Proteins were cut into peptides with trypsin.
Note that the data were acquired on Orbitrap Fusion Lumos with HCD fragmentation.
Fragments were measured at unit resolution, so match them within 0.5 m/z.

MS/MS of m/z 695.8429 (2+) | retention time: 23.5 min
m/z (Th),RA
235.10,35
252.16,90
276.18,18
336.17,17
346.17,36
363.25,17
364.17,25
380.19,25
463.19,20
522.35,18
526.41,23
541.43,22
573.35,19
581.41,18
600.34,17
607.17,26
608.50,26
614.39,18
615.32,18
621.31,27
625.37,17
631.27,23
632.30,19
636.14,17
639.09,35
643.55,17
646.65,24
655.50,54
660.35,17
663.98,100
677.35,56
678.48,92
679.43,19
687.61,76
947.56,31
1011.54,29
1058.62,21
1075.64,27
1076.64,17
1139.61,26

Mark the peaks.
b2-NH3	235.10
b2	252.16
b3-NH3	363.25
b3	380.19
y4	522.35
b9^2	573.35
y5	621.31
y10^2	639.09
y8	1011.54
y9	1139.61

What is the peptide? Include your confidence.
1. NHQFDKVEM(ox)VK: 99%

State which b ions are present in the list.
b2, b3 and b9.